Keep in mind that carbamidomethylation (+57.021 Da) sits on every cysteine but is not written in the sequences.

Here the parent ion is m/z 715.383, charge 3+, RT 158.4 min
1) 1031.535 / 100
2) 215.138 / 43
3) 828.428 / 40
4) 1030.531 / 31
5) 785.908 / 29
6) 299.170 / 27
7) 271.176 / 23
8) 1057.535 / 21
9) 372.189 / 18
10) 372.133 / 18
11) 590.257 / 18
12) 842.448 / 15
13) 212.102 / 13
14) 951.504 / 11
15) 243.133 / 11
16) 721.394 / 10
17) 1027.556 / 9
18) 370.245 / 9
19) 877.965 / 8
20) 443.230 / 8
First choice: EIFAIESVEVAKGPNSAIGGR
Confidence: fairly confident
Intensity explained: 53%
Bond coverage: 7 of 20
Taxon: Pseudomonas putida
Residues whose order the peaks leave open: E1-I2, S7-V10, A11-K12, G13-R21
Peak assignments:
212.102  int(PN)
215.138  a(2)
243.133  b(2)
299.170  int(AIGG)
372.189  b(3)-H2O
443.230  b(4)-H2O
721.394  y(15) 2+
785.908  y(16) 2+
828.428  y(9)
842.448  y(17) 2+
877.965  y(18) 2+
951.504  y(19) 2+
1027.556  y(11)

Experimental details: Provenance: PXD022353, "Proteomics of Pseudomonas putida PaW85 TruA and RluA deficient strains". Taxonomy: Pseudomonas putida KT2440. Sample conditions: strain: PaW85 (KT2440 isogenic); material: whole cells; genotype: rluA deletion; medium: M9 glucose + casamino acids; time: mid-log phase. Digest: trypsin. Tandem mass spectra were obtained on LTQ Orbitrap XL.